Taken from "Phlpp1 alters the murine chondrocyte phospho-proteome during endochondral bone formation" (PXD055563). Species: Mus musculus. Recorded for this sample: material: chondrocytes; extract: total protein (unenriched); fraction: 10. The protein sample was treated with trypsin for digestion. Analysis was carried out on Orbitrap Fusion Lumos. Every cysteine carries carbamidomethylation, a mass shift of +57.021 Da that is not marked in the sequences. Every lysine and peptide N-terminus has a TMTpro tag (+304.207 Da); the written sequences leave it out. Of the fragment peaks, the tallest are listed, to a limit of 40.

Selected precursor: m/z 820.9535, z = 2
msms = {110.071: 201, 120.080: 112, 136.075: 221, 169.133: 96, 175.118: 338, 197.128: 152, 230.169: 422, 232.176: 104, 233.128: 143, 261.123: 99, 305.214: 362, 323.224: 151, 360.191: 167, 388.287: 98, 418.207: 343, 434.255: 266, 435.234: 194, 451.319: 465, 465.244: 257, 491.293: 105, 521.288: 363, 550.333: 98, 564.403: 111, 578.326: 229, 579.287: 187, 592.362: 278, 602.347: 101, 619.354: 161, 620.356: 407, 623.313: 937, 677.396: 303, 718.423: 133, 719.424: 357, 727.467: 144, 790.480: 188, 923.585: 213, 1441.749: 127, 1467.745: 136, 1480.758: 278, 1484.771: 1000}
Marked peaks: y5 = 623.313, whole tag = 305.214, y3-NH3 = 418.207, y1 = 175.118, b3 = 677.396, b1 = 465.244, b2 = 578.326, Y immonium = 136.075, y3 = 435.234, b4 = 790.480, a2 = 550.333
Call: CIVLIDSTPYR
Confidence in the match: high
Runners-up: n/a
Mods: only the fixed ones; Chemical formula: C67[13C]7H122N16[15N]2O21S; Error: -0.2 ppm; Explained intensity: 35%; Taxon: Mus musculus; Precursor neutral mass: 1639.892 Da; Order not fixed by the main ion series: I5-D6, S7-T8, P9-Y10